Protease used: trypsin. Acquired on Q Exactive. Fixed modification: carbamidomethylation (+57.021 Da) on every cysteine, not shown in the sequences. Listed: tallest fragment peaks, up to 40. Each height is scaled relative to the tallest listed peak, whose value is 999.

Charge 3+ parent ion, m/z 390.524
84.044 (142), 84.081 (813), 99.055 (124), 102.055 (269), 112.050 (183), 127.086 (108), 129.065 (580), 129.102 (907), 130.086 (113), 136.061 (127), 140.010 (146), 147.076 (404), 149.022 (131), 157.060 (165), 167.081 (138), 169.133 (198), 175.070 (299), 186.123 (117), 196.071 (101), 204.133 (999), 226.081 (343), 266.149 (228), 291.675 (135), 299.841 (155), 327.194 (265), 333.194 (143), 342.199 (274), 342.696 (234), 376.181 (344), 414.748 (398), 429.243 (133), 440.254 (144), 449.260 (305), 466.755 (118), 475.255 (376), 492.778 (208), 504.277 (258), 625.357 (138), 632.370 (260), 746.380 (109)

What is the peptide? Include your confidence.
SSS(+79.97)PVKKGDGK 0.98

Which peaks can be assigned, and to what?
84.081 → imm(K-NH3)
129.102 → y(1)-H2O
130.086 → y(1)-NH3
147.076 → a(2)
157.060 → b(2)-H2O
175.070 → b(2)
186.123 → y(2)-H2O
204.133 → y(2)
376.181 → y(4)
414.748 → y(8)(2+)
429.243 → internal KKGD
449.260 → y(9)-H3PO4(2+)
492.778 → y(10)-H3PO4(2+)
504.277 → y(5)
632.370 → y(6)